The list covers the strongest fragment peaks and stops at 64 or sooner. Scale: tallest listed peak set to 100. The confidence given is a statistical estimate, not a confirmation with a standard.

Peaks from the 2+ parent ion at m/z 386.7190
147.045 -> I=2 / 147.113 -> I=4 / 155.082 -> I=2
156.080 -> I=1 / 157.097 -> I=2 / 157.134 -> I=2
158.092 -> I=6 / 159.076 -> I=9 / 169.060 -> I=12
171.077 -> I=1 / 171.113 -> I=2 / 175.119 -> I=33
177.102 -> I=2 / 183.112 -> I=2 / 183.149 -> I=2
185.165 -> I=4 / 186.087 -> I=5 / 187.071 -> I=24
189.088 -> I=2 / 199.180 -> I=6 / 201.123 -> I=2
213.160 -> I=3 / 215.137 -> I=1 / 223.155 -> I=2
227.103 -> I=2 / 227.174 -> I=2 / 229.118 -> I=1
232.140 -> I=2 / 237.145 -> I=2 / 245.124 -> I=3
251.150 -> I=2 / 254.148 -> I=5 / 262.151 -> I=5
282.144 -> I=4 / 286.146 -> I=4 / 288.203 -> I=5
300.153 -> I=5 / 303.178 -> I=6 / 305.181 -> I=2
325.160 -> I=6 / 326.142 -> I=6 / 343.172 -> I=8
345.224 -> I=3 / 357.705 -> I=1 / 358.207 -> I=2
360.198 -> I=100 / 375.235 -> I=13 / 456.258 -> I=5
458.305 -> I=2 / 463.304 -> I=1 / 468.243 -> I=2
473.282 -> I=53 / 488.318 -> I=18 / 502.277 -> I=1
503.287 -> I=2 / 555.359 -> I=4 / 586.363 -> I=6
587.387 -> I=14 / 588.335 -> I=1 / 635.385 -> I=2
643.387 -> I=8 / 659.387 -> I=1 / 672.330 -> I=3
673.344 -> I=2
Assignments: 175.119 [y1 +R], 303.178 [y2 +Q], 360.198 [y3 +G], 473.282 [y4 +L], 237.145 [y4^2], 586.363 [y5 +L], 643.387 [y6 +G], 187.071 [b2 +EG], 300.153 [b3 +L], 158.092 [y1-17], 343.172 [y3-17], 456.258 [y4-17], 169.060 [b2-18], 282.144 [b3-18], 159.076 [a2], 171.113 [internal-GL], 186.087 [internal-GQ], 199.180 [internal-LL-28], 227.174 [internal-LL]
Top candidate: EGLLGQR
How sure: 0.99
Formula: C32H57N11O11
Calculated monoisotopic mass: 771.4239 Da
Cleavages seen: 6 of 6
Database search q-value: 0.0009
From protein: Monofunctional C1-tetrahydrofolate synthase, mitochondrial (MTHFD1L, Q6UB35)
Protein's organism: Homo sapiens
Neutral mass: 771.423 Da
Stretches of unproven order: none

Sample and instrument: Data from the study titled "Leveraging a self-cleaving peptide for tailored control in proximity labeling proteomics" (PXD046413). The specimen is from Homo sapiens. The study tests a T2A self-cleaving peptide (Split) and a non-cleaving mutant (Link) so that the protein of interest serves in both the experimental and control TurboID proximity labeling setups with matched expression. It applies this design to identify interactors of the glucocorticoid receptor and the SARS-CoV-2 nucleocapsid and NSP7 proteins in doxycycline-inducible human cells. Sample details: material: cells; extract: streptavidin pull-down of biotinylated proteins. Peptides were generated by digestion with trypsin. MS instrument: Q Exactive HF. Fragment m/z values are singly charged equivalents where a charge could be assigned, and as recorded otherwise.